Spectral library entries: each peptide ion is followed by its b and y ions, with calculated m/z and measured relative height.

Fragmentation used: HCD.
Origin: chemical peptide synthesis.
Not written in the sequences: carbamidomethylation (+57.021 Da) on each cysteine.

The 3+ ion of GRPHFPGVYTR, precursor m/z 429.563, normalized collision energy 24
- 175.119/2 "y1"
- 214.130/1 "b2"
- 220.119/1 "y3 2+"
- 224.624/9 "b4 2+"
- 276.167/1 "y2"
- 298.159/34 "b5 2+"
- 298.164/34 "y5 2+"
- 346.685/100 "b6 2+"
- 346.690/100 "y6 2+"
- 375.196/5 "b7 2+"
- 420.224/13 "y7 2+"
- 424.730/4 "b8 2+"
- 439.230/9 "y3"
- 448.242/46 "b4"
- 488.754/1 "y8 2+"
- 537.280/2 "y9 2+"
- 538.298/4 "y4"
- 595.310/51 "b5"
- 595.320/51 "y5"
- 692.363/46 "b6"
- 692.373/46 "y6"
- 839.441/1 "y7"

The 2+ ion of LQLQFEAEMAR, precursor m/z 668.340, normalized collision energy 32
- 175.119/16 "y1"
- 242.150/96 "b2"
- 246.156/6 "y2"
- 355.234/15 "b3"
- 377.197/10 "y3"
- 506.239/5 "y4"
- 577.276/26 "y5"
- 706.319/29 "y6"
- 853.387/70 "y7"
- 981.446/51 "y8"
- 1094.530/100 "y9"

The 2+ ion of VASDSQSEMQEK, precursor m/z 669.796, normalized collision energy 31
- 147.113/16 "y1"
- 171.113/79 "b2"
- 258.145/26 "b3"
- 276.155/11 "y2"
- 373.172/9 "b4"
- 404.214/12 "y3"
- 460.204/6 "b5"
- 483.713/8 "y8 2+"
- 535.254/23 "y4"
- 584.743/9 "y10 2+"
- 588.262/6 "b6"
- 620.262/8 "y11 2+"
- 664.297/19 "y5"
- 751.329/74 "y6"
- 879.388/24 "y7"
- 966.420/50 "y8"
- 1081.447/33 "y9"
- 1168.479/100 "y10"
- 1239.516/30 "y11"

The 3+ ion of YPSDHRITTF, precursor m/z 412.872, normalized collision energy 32
- 166.086/100 "y1"
- 267.134/18 "y2"
- 378.675/16 "b6 2+"
- 387.716/7 "y6 2+"
- 488.746/13 "y8 2+"
- 537.272/28 "y9 2+"
- 637.367/15 "y5"
- 774.426/59 "y6"
- 889.453/8 "y7"
- 976.485/43 "y8"